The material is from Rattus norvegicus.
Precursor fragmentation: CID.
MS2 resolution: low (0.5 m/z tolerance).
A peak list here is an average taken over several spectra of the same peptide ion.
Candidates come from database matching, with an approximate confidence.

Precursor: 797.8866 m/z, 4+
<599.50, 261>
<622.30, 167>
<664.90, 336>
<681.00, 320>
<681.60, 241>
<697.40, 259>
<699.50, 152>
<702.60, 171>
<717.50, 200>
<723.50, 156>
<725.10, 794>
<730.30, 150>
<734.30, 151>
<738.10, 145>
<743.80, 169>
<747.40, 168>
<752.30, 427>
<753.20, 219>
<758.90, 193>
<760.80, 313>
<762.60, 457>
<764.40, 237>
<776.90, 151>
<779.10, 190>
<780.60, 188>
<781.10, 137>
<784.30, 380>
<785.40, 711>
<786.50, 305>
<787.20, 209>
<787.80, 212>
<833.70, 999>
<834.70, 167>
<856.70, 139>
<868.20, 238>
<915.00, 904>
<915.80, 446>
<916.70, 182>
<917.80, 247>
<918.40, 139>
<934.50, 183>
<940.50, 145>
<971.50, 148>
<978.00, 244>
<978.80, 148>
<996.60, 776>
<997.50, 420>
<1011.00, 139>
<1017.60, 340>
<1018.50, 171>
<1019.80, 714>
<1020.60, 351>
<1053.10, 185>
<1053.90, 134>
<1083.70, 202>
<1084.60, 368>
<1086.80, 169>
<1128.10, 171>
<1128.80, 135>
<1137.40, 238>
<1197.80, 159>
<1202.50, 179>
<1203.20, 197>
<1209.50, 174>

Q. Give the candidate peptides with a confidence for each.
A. SAVLEDDKLLLYYYDDVRTMYDGFQR
Match probability: 99%

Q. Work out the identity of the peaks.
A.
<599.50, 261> [b11++]
<622.30, 167> [y5]
<664.90, 336> [y15+++]
<681.00, 320> [b12++]
<681.60, 241> [?]
<697.40, 259> [?]
<699.50, 152> [?]
<702.60, 171> [?]
<717.50, 200> [?]
<723.50, 156> [?]
<725.10, 794> [b18+++]
<730.30, 150> [b7]
<734.30, 151> [?]
<738.10, 145> [?]
<743.80, 169> [?]
<747.40, 168> [?]
<752.30, 427> [?]
<753.20, 219> [?]
<758.90, 193> [?]
<760.80, 313> [?]
<762.60, 457> [b13++]
<764.40, 237> [?]
<776.90, 151> [?]
<779.10, 190> [?]
<780.60, 188> [?]
<781.10, 137> [?]
<784.30, 380> [?]
<785.40, 711> [y6]
<786.50, 305> [y6 isotope]
<787.20, 209> [?]
<787.80, 212> [?]
<833.70, 999> [y13++]
<834.70, 167> [?]
<856.70, 139> [?]
<868.20, 238> [?]
<915.00, 904> [y14++]
<915.80, 446> [?]
<916.70, 182> [?]
<917.80, 247> [?]
<918.40, 139> [?]
<934.50, 183> [?]
<940.50, 145> [?]
<971.50, 148> [b9]
<978.00, 244> [?]
<978.80, 148> [?]
<996.60, 776> [y15++]
<997.50, 420> [?]
<1011.00, 139> [?]
<1017.60, 340> [y8]
<1018.50, 171> [y8 isotope]
<1019.80, 714> [?]
<1020.60, 351> [?]
<1053.10, 185> [y16++]
<1053.90, 134> [?]
<1083.70, 202> [?]
<1084.60, 368> [b10]
<1086.80, 169> [b18++]
<1128.10, 171> [?]
<1128.80, 135> [?]
<1137.40, 238> [b19++]
<1197.80, 159> [b11]
<1202.50, 179> [?]
<1203.20, 197> [?]
<1209.50, 174> [?]

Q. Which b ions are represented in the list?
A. b7, b9, b10, b11, b12, b13, b18 and b19.

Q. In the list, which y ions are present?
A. y5, y6, y8, y13, y14, y15 and y16.

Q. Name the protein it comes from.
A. Long-chain-fatty-acid--CoA ligase 1 (Acsl1, P18163), residues 74 to 99.

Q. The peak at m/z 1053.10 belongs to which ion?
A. For m/z 1053.10, the assignment is y16++: the last 16 residues (LYYYDDVRTMYDGFQR), charge 2+.